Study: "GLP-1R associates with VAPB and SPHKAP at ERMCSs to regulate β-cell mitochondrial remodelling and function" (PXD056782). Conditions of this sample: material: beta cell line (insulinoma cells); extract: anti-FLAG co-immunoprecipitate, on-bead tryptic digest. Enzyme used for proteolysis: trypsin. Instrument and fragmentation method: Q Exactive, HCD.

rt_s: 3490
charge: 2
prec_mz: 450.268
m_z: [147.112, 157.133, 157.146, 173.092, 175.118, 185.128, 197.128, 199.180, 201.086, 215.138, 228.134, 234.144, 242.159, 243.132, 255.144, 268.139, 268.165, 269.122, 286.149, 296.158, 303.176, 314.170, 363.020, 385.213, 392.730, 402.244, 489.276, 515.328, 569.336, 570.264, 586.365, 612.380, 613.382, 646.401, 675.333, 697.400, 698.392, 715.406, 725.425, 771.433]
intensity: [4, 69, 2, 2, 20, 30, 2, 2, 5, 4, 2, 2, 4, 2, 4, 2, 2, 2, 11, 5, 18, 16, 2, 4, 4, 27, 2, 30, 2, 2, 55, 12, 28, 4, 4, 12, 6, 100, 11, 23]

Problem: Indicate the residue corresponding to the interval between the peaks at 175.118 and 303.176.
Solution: Between the peaks lies a gap of 128.058, matching glutamine (Q), for which the residue mass is 128.059.

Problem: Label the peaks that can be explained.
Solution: 715.41 [y6]; 157.13 [a2]; 586.37 [y5]; 185.13 [b2]; 515.33 [y4]; 402.24 [y3]; 175.12 [y1]; 303.18 [y2]; 314.17 [b3]; 697.40 [y6-H2O]; 286.15 [y2-NH3]; 296.16 [b3-H2O]; 201.09 [internal-EA]; 215.14 [internal-LE-CO]; 228.13 [internal-VQ]; 243.13 [internal-LE]; 569.34 [y5-NH3]; 173.09 [internal-EA-CO]

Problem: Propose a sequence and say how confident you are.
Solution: ALEALVQR
Confidence: 99%
Next best: none